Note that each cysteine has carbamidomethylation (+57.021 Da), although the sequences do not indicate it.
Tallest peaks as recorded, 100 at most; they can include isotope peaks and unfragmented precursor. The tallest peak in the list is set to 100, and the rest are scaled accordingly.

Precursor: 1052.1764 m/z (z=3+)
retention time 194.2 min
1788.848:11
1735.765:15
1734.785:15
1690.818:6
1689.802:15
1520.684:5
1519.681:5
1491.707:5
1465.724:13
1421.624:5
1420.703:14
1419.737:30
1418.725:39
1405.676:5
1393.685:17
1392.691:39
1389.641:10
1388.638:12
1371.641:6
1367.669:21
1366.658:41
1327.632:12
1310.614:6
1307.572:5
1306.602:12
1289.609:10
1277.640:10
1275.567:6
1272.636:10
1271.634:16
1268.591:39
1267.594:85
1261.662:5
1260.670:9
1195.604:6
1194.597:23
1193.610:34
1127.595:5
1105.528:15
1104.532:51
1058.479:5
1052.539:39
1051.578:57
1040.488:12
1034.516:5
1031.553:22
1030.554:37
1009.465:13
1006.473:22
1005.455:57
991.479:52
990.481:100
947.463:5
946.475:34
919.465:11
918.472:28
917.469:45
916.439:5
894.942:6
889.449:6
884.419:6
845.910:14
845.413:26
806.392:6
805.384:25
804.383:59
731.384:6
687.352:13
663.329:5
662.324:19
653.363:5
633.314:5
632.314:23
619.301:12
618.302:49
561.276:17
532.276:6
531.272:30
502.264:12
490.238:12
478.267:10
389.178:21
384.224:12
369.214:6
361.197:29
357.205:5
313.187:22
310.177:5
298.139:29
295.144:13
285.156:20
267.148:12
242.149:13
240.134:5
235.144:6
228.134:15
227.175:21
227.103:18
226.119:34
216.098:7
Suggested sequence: VVNAPIFHVNADDPEAVVYVCNVAAEWR (0.90)
Mods: only the fixed ones
Theoretical neutral mass: 3153.5342 Da
Precursor error: -8.5 ppm
Backbone bonds with an ion: 14 of 27
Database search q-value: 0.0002
Species: Taeniopygia guttata
Order taken from the database: V1-N3, P5-D13, P14-A16, W27-R28
Peaks accounted for: VAA internal at 242.149; VNA internal at 285.156; PEA internal at 298.139; b3 at 313.187; y2 at 361.197; b4 at 384.224; y3 at 490.238; y4 at 561.276; y5 at 632.314; y5 isotope at 633.314; y6 at 731.384; y7 at 845.413; b17^2 at 894.942; y8 at 1005.455; y9 at 1104.532; y9 isotope at 1105.528; y10 at 1267.594; y10 isotope at 1268.591; y11 at 1366.658; y11 isotope at 1367.669; b13 at 1392.691; b13 isotope at 1393.685; y12 at 1465.724; b16 at 1689.802; b16 isotope at 1690.818

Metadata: The sample was obtained from Taeniopygia guttata. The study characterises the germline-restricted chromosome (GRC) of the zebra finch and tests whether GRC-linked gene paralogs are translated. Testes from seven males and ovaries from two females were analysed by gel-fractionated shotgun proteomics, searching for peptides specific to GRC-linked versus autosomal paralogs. Protease for the digest: trypsin. Instrument = Q Exactive; fragmentation = HCD.